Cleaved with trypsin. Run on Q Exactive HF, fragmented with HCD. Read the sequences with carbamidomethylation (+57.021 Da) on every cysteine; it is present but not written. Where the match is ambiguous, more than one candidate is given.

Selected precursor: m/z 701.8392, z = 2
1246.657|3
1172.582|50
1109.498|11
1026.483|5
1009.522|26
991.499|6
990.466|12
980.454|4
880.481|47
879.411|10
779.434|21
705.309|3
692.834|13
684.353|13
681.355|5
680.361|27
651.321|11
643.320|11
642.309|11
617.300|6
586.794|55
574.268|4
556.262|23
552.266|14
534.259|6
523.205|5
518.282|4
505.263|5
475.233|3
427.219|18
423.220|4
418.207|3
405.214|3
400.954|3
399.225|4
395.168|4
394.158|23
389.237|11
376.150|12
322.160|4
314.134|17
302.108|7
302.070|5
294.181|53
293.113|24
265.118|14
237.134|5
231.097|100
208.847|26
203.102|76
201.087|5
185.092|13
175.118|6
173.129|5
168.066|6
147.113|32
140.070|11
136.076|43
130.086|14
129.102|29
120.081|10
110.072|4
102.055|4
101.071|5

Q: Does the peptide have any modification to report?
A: No, none to report.

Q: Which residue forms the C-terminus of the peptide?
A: K, lysine.

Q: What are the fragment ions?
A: 147.113 = y1 | 294.181 = y2 | 423.220 = y3 | 552.266 = y4 | 680.361 = y5 | 779.434 = y6 | 880.481 = y7 | 1009.522 = y8 | 505.263 = y8++ | 1172.582 = y9 | 586.794 = y9++ | 651.321 = y10++ | 231.097 = b2 | 394.158 = b3 | 523.205 = b4 | 980.454 = b8 | 1109.498 = b9 | 129.102 = y1-H2O | 130.086 = y1-NH3 | 405.214 = y3-H2O | 534.259 = y4-H2O | 991.499 = y8-H2O | 642.309 = y10-H2O++ | 376.150 = b3-H2O | 705.309 = b6-H2O | 203.102 = a2 | 692.834 = precursor-H2O++ | 265.118 = internal EY-CO | 293.113 = internal EY | 102.055 = imm. E | 120.081 = imm. F | 136.076 = imm. Y

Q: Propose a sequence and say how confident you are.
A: TEYETVKEEFK (confidence 99%)

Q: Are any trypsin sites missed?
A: After K7; 1 in total.

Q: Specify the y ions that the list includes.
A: y1, y2, y3, y4, y5, y6, y7, y8, y9 and y10.

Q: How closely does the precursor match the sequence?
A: Compared with the calculated m/z (701.8405), the error amounts to -1.8 ppm.